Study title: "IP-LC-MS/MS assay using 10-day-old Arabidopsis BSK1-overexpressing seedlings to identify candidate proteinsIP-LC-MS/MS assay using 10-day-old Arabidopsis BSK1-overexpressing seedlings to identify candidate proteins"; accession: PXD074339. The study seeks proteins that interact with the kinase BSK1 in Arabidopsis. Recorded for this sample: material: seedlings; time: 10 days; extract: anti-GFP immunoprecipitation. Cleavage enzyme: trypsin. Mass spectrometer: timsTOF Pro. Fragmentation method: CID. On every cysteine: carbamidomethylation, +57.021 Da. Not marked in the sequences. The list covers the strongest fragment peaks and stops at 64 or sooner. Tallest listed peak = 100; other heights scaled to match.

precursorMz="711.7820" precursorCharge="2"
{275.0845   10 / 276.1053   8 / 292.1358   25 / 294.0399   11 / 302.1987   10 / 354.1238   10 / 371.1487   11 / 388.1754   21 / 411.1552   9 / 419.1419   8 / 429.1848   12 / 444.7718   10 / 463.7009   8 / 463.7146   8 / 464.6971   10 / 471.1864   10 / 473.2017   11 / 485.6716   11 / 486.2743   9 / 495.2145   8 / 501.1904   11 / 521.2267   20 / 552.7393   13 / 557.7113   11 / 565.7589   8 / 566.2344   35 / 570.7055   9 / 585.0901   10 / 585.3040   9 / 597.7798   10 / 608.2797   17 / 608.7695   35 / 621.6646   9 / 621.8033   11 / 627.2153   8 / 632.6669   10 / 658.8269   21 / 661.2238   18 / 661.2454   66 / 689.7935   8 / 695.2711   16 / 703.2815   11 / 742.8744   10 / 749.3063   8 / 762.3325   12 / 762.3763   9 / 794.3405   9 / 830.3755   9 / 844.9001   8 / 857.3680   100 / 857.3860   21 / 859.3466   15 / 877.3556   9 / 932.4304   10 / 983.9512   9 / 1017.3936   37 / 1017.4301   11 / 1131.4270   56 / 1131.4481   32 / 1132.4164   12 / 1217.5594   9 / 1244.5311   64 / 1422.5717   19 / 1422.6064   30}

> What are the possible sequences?
1. DCRNDPVCNIC - 99%

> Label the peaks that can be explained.
y(2) 292.14, y(6) 762.33, y(7) 877.36, b(5) 661.25, b(7) 857.37, b(7)²⁺ 429.18, b(8) 1017.39, b(9) 1131.43, b(10) 1244.53, y(7)-H2O 859.35, b(9)-NH3²⁺ 557.71, p-NH3²⁺ 703.28, p 1422.57